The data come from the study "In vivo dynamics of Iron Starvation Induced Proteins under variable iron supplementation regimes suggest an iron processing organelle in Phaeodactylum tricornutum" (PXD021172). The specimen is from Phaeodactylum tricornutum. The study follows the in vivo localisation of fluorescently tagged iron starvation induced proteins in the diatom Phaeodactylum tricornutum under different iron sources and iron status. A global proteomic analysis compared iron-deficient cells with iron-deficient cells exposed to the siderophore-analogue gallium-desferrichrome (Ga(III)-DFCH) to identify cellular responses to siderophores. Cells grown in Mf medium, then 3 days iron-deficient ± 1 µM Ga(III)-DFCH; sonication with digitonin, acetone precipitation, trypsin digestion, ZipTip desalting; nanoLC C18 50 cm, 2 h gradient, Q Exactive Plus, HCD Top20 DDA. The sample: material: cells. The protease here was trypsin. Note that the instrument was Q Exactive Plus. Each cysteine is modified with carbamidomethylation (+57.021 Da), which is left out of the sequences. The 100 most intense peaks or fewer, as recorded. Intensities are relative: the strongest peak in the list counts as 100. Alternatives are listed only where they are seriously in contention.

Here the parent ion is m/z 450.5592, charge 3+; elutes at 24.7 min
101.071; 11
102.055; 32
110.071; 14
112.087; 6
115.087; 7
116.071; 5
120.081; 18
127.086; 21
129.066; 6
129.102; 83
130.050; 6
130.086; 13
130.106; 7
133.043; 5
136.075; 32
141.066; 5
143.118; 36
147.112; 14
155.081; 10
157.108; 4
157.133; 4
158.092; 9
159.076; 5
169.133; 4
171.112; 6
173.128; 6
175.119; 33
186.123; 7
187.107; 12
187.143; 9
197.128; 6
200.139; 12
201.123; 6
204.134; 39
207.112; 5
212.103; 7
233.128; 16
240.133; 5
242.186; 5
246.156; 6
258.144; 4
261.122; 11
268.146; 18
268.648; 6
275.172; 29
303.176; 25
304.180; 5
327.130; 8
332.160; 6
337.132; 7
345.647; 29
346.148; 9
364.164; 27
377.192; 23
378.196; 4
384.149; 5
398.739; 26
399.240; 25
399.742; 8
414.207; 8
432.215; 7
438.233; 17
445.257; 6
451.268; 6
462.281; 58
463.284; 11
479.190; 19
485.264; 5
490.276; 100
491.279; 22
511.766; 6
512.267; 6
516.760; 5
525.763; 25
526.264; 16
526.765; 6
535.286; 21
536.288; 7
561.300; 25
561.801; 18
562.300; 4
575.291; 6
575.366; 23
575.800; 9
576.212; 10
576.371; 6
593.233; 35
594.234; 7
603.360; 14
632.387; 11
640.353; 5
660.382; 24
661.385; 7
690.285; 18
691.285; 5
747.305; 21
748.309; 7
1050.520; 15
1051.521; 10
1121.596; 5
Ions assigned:
  112.087 immonium R-NH3
  129.102 y1-H2O
  130.086 y1-NH3
  130.106 y1-H2O isotope
  133.043 immonium C(cam)
  136.075 immonium Y
  147.112 y1
  186.123 y2-H2O
  187.107 y2-NH3
  204.134 y2
  327.130 int PND
  337.132 y6-NH3++
  345.647 y6++
  346.148 y6++ isotope
  364.164 y3
  377.192 b3
  378.196 b3 isotope
  384.149 int GPND
  462.281 a4
  463.284 a4 isotope
  479.190 y4
  490.276 b4
  491.279 b4 isotope
  575.366 a5
  576.212 y5-NH3
  576.371 a5 isotope
  593.233 y5
  594.234 y5 isotope
  603.360 b5
  632.387 a6
  660.382 b6
  661.385 b6 isotope
  690.285 y6
  691.285 y6 isotope
  747.305 y7
  748.309 y7 isotope
Peptide: RYGLLGPNDCGK (confident)
Modifications: only the fixed ones
Molecular formula: C57H92N18O18S
Monoisotopic mass: 1348.6558 Da
Explained intensity: 50%
Backbone bonds with an ion: 9 of 11
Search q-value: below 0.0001
Species: Phaeodactylum tricornutum
Precursor neutral mass: 1348.656 Da